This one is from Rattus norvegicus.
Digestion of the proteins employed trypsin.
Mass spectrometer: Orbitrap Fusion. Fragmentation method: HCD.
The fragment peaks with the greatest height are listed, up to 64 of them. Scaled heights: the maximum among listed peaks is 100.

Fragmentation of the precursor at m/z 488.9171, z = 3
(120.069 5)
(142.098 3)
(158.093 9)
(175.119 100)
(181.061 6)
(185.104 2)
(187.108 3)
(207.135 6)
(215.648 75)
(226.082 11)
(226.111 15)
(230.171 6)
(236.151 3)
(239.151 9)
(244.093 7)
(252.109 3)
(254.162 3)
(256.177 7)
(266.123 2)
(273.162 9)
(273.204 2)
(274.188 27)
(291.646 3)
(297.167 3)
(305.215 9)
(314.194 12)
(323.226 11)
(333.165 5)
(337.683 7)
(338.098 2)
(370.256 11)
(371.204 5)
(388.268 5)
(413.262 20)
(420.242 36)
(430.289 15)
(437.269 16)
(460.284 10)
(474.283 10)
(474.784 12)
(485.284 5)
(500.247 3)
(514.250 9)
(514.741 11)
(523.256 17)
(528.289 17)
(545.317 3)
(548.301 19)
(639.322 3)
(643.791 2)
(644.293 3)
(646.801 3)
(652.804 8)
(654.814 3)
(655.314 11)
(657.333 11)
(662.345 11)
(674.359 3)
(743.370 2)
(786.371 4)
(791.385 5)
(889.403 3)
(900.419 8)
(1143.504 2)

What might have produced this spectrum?
(tmtpro)-DQNEEDVRR
Confidence in the match: 99%
Lower-ranked matches: none found

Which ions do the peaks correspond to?
175.12 y1 | 430.29 y3 | 215.65 y3 2+ | 545.32 y4 | 273.16 y4 2+ | 674.36 y5 | 337.68 y5 2+ | 523.26 y8 2+ | 420.24 b1 | 548.30 b2 | 662.35 b3 | 791.39 b4 | 158.09 y1-NH3 | 314.19 y2-NH3 | 413.26 y3-NH3 | 207.14 y3-NH3 2+ | 528.29 y4-NH3 | 657.33 y5-NH3 | 786.37 y6-NH3 | 900.42 y7-NH3 | 514.25 y8-H2O 2+ | 514.74 y8-NH3 2+ | 226.08 NE-H2O internal | 244.09 NE internal | 256.18 VR internal | 371.20 DVR internal | 500.25 EDVR internal | 305.22 whole tag

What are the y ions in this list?
y1, y3, y4, y5 and y8.

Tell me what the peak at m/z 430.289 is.
m/z: 430.289 | Ion: y3 | Description: the last 3 residues (VRR), charge 1+

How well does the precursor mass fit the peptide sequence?
Expected m/z 488.9169; deviation +0.4 ppm.